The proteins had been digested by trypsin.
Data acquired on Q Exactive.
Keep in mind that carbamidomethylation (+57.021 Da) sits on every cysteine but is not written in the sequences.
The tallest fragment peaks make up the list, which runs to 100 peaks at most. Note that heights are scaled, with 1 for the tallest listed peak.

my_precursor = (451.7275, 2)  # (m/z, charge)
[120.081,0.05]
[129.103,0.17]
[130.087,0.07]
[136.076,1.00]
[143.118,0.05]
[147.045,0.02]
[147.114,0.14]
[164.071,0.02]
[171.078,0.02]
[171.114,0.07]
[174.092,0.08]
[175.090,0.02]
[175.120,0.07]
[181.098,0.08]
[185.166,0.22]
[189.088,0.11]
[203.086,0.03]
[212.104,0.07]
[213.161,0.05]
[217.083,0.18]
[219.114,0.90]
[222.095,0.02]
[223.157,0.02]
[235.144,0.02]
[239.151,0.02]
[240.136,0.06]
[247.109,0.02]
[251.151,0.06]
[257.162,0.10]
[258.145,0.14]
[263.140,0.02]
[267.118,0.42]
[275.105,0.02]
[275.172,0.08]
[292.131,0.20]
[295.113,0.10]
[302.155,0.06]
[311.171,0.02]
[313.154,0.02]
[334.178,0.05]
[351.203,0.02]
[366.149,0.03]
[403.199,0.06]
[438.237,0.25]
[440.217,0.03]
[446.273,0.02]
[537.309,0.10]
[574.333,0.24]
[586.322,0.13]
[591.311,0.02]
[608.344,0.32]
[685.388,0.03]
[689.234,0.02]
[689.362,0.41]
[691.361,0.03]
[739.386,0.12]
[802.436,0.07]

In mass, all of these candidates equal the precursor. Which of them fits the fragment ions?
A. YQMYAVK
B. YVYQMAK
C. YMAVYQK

Answer: C (YMAVYQK). The counts of b and y ions that match are 3 for A, 3 for B and 8 for C.

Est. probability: 0.99
Annotated peaks:
* 147.114 = y(1)
* 275.172 = y(2)
* 438.237 = y(3)
* 537.309 = y(4)
* 608.344 = y(5)
* 739.386 = y(6)
* 295.113 = b(2)
* 366.149 = b(3)
* 129.103 = y(1)-H2O
* 130.087 = y(1)-NH3
* 257.162 = y(2)-H2O
* 258.145 = y(2)-NH3
* 591.311 = y(5)-NH3
* 267.118 = a(2)
* 143.118 = internal AV-CO
* 171.114 = internal AV
* 175.090 = internal MA-CO
* 203.086 = internal MA
* 235.144 = internal VY-CO
* 263.140 = internal VY
* 292.131 = internal YQ
* 302.155 = internal MAV
* 334.178 = internal AVY
* 136.076 = imm Y